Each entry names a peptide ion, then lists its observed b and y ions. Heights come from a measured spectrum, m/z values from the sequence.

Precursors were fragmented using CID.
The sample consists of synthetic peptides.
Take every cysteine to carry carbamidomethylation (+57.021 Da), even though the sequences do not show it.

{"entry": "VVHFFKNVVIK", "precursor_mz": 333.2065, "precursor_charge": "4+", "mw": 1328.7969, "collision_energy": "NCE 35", "mz": [147.113, 242.139, 260.197, 315.674, 324.520, 350.739, 357.543, 359.265, 377.894, 410.917, 424.274, 486.277, 497.808, 535.811], "abundance": [20, 20, 130, 130, 20, 20, 20, 40, 90, 999, 30, 60, 60, 20], "assignment": ["y1", "b4++", "y2", "b5++", "b8+++", "y6++", "b9+++", "y3", "y9+++", "y10+++", "y7++", "b8++", "y8++", "b9++"]}

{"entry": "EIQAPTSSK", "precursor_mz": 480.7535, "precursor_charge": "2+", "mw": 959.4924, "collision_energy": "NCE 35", "mz": [234.145, 243.134, 321.177, 359.690, 371.193, 416.232, 422.225, 442.230, 519.277, 590.314, 718.373, 814.394], "abundance": [20, 40, 30, 110, 40, 30, 30, 30, 999, 340, 140, 10], "assignment": ["y2", "b2", "y3", "y7++", "b3", "y8++", "y4", "b4", "y5", "y6", "y7", "b8"]}

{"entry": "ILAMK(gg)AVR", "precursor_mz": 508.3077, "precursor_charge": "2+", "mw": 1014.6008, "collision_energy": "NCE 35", "mz": [175.119, 227.175, 274.187, 294.185, 298.213, 345.224, 359.705, 371.718, 395.224, 429.253, 451.766, 587.362, 671.391, 718.403, 742.428, 789.440, 841.496, 902.524], "abundance": [140, 320, 120, 20, 150, 190, 50, 30, 569, 50, 260, 250, 140, 230, 110, 999, 210, 40], "assignment": ["y1", "b2", "y2", "y4++", "b3", "y3", "y5++", "b6++", "y6++", "b4", "y7++", "y4", "b5", "y5", "b6", "y6", "b7", "y7"]}

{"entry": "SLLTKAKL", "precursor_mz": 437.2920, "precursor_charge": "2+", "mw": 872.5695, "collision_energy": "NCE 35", "mz": [132.102, 201.123, 230.168, 260.197, 272.179, 314.207, 331.234, 337.234, 371.745, 393.776, 415.255, 459.329, 543.350, 560.377, 614.387, 673.461, 742.482], "abundance": [20, 470, 20, 40, 10, 90, 60, 599, 70, 120, 70, 110, 110, 629, 50, 999, 100], "assignment": ["y1", "b2", "y4++", "y2", "b5++", "b3", "y3", "y6++", "b7++", "y7++", "b4", "y4", "b5", "y5", "b6", "y6", "b7"]}

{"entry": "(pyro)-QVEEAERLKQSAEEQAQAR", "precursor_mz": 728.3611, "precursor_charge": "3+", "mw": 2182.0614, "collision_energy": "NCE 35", "mz": [211.108, 246.156, 287.159, 340.150, 351.680, 374.215, 416.201, 445.252, 451.720, 469.193, 495.236, 533.780, 540.230, 559.265, 573.310, 597.809, 623.313, 641.325, 669.273, 676.844, 679.855, 702.353, 741.365, 757.905, 805.886, 822.427, 825.374, 831.396, 857.945, 869.916, 902.433, 905.434, 922.466, 938.458, 969.464, 986.988, 989.465, 1004.982, 1066.553, 1117.523, 1194.611, 1245.618, 1281.643, 1352.680], "abundance": [20, 50, 10, 120, 10, 130, 40, 390, 30, 160, 20, 20, 100, 70, 639, 310, 200, 140, 30, 120, 40, 839, 80, 430, 170, 360, 370, 999, 549, 150, 490, 90, 260, 729, 100, 80, 919, 70, 689, 270, 40, 20, 10, 10], "assignment": ["b2", "y2", "y5++", "b3", "y6++", "y3", "y7++", "y4", "y8++", "b4", "y9++", "b9++", "b5", "y10++", "y5", "b10++", "y11++", "b11++", "b6", "b12++", "y12++", "y6", "b13++", "y13++", "b14++", "y14++", "b7", "y7", "y15++", "b15++", "y8", "b16++", "y16++", "b8", "b17++", "y17++", "y9", "b18++", "b9", "y10", "b10", "y11", "b11", "b12"]}

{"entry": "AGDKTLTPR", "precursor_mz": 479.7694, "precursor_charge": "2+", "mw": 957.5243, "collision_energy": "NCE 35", "mz": [175.119, 186.598, 244.093, 272.172, 293.663, 344.187, 358.227, 372.188, 373.219, 392.714, 415.740, 444.251, 473.235, 586.320, 587.351, 687.367, 715.446, 784.420, 830.473], "abundance": [120, 10, 40, 370, 10, 410, 20, 30, 450, 30, 999, 70, 30, 90, 30, 80, 50, 30, 30], "assignment": ["y1", "b4++", "b3", "y2", "b6++", "b7++", "y6++", "b4", "y3", "b8++", "y7++", "y8++", "b5", "b6", "y5", "b7", "y6", "b8", "y7"]}

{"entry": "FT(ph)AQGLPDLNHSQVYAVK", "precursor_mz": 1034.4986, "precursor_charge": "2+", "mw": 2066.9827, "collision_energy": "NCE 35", "mz": [317.218, 329.090, 480.282, 528.185, 579.350, 637.782, 685.857, 698.291, 707.409, 742.399, 745.327, 770.910, 794.441, 795.344, 834.939, 870.457, 876.393, 910.371, 911.912, 931.500, 960.964, 961.446, 1045.542, 1137.498, 1158.627, 1273.654, 1274.557, 1361.589, 1370.706, 1483.790, 1489.647, 1540.812, 1588.716, 1739.907, 1751.779, 1822.816], "abundance": [40, 10, 80, 30, 60, 40, 110, 70, 10, 30, 20, 120, 100, 80, 130, 879, 30, 30, 270, 200, 60, 330, 100, 20, 190, 20, 70, 20, 999, 50, 20, 140, 50, 20, 30, 10], "assignment": ["y3", "b2", "y4", "b4", "y5", "b11++", "y12++", "b6", "y6", "y13++", "b13++", "y14++", "y7", "b7", "y15++", "y16++", "b15++", "b8", "b16++", "y8", "y17++", "b17++", "y9", "b10", "y10", "y11", "b11", "b12", "y12", "y13", "b13", "y14", "b14", "y16", "b15", "b16"]}

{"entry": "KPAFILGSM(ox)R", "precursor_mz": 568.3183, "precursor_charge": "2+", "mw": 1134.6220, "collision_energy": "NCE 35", "mz": [226.155, 279.176, 297.192, 409.186, 444.261, 466.208, 504.271, 557.345, 579.292, 670.429, 692.376, 727.450, 814.482, 839.444, 910.482, 961.518, 1007.534], "abundance": [214, 262, 48, 71, 190, 595, 999, 309, 571, 333, 500, 48, 24, 642, 738, 48, 856], "assignment": ["b2", "b5++", "b3", "y3", "b4", "y4", "y9++", "b5", "y5", "b6", "y6", "b7", "b8", "y7", "y8", "b9", "y9"]}

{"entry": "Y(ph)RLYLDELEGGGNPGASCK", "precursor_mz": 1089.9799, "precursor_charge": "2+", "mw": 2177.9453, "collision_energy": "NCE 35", "mz": [394.175, 465.213, 513.222, 517.223, 522.234, 573.764, 619.287, 666.797, 676.285, 695.308, 695.799, 733.330, 752.341, 780.840, 789.370, 790.351, 829.367, 847.373, 890.415, 893.396, 904.396, 936.912, 968.465, 1033.437, 1146.523, 1275.566, 1332.587, 1389.609, 1390.590, 1446.630, 1503.674, 1560.673, 1657.726, 1666.738, 1714.747, 1779.822, 1785.784], "abundance": [110, 40, 20, 20, 40, 20, 480, 10, 80, 10, 40, 60, 20, 30, 100, 120, 40, 80, 20, 20, 999, 20, 40, 380, 250, 829, 120, 50, 180, 70, 50, 559, 30, 30, 20, 10, 80], "assignment": ["y3", "y4", "b3", "y11++", "y5", "y12++", "y6", "b10++", "b4", "b11++", "y14++", "y7", "y15++", "b13++", "b5", "y8", "b14++", "y9", "y17++", "b16++", "y10", "b17++", "y18++", "y11", "y12", "y13", "b10", "b11", "y14", "b12", "y15", "b13", "b14", "y16", "b15", "y17", "b16"]}

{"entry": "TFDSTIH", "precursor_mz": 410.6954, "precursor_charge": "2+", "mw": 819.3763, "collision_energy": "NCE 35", "mz": [156.077, 249.123, 360.172, 364.150, 370.208, 457.241, 572.267, 719.336], "abundance": [20, 380, 30, 60, 20, 90, 999, 30], "assignment": ["y1", "b2", "y6++", "b3", "y3", "y4", "y5", "y6"]}

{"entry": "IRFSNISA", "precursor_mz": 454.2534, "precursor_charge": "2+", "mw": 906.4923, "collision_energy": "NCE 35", "mz": [177.087, 252.650, 270.192, 290.171, 366.214, 397.711, 404.214, 409.730, 504.293, 618.336, 638.314, 731.420, 818.452], "abundance": [250, 30, 50, 40, 130, 10, 20, 999, 20, 60, 50, 549, 40], "assignment": ["y2", "b4++", "b2", "y3", "b6++", "y7++", "y4", "b7++", "b4", "b5", "y6", "b6", "b7"]}

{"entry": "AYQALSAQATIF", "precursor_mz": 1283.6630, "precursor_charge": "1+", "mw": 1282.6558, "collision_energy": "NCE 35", "mz": [705.357, 833.415, 904.452, 1005.500, 1118.584], "abundance": [43, 174, 565, 348, 999], "assignment": ["b7", "b8", "b9", "b10", "b11"]}